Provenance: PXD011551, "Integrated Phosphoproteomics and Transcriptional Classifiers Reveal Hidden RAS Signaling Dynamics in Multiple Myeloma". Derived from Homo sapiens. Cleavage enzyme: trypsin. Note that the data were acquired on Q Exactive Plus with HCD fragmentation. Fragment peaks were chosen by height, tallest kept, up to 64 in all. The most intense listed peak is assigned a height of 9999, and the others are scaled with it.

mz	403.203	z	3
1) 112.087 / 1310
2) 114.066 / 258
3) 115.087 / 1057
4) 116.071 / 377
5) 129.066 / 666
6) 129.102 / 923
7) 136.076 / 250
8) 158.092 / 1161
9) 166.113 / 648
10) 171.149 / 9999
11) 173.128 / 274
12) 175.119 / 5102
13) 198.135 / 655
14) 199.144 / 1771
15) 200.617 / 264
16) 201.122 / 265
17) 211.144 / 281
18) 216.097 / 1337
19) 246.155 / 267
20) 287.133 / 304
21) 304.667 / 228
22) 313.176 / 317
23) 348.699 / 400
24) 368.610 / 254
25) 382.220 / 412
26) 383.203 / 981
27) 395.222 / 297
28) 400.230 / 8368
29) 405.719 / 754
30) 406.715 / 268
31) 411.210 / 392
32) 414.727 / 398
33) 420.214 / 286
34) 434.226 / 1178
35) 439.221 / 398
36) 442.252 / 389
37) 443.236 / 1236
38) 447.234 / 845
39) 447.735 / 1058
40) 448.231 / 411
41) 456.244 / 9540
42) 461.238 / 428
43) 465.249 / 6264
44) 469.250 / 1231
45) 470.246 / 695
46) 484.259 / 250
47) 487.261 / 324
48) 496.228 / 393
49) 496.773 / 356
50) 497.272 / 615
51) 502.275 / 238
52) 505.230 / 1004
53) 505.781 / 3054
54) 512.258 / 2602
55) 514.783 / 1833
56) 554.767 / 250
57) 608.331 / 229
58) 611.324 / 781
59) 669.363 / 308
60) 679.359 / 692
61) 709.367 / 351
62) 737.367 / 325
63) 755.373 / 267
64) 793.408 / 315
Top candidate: VVTNARS(+79.97)PGAR (highly likely)
PTMs: phosphorylation on S7
Calculated monoisotopic mass: 1206.5870 Da
Share of listed intensity explained: 65%
Backbone bonds with an ion: 5 of 10
Neutral mass: 1206.587 Da
Order taken from the database: T3-S7, P8-G9
Explained peaks: a2 at 171.149; y9-H3PO4^2 at 456.244; y4 at 400.230; y1 at 175.119; y10-H3PO4^2 at 505.781; b2 at 199.144; TN internal at 216.097; immonium R-NH3 at 112.087; TNAR internal at 443.236; y5-H3PO4 at 469.250; y1-NH3 at 158.092; y9^2 at 505.230; y4-NH3 at 383.203; y8-H3PO4^2 at 405.719; GA internal at 129.066; y4-H2O at 382.220; y7-H3PO4^2 at 348.699; y9-H2O^2 at 496.228; y6-H3PO4^2 at 313.176; TNA internal at 287.133; VT-CO internal at 173.128; y2 at 246.155; VT internal at 201.122; y4^2 at 200.617; y10^2 at 554.767